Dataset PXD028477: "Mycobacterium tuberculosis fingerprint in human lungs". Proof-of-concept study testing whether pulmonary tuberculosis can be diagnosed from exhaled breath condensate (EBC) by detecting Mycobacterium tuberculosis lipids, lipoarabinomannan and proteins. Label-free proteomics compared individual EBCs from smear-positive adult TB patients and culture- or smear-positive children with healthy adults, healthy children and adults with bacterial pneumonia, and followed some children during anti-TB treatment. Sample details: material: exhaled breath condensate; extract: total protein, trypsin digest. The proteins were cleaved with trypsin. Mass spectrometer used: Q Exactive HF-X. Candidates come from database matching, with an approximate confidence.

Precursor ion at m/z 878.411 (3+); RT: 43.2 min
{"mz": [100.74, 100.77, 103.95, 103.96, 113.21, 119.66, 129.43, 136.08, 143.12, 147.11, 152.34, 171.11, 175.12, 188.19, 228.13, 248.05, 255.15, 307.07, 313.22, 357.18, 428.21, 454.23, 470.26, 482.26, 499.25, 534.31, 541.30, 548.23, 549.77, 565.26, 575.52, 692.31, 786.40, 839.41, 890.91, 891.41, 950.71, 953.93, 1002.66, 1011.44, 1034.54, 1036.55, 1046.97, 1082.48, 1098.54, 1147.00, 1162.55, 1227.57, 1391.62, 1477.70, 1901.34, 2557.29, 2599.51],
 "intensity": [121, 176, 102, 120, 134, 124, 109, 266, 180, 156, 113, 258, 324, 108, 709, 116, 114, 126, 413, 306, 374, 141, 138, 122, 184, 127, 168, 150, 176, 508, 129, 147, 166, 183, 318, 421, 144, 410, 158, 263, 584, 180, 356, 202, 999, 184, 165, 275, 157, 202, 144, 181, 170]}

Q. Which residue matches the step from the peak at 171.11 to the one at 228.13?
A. Gap of 57.02 observed, consistent with residue mass 57.02 for glycine (G).

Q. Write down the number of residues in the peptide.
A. It contains 25 residues.

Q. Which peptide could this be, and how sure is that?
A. IGGLEAAN(+0.98)GSGDISYEPTNHDLM(+15.99)VR (secure)

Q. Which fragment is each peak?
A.
- immonium Y, 136.08
- a2+, 143.12
- b2+, 171.11
- y1+, 175.12
- b3+, 228.13
- internal-GGLE, 357.18
- b5+, 470.26
- b6+, 541.30
- y9++, 549.77
- y6+, 786.40
- y17++, 953.93
- y18++, 1011.44
- y9-CH4SO+, 1034.54
- y19++, 1046.97
- y20++, 1082.48
- y9+, 1098.54
- y21++, 1147.00
- y10+, 1227.57

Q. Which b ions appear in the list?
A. b2, b3, b5 and b6.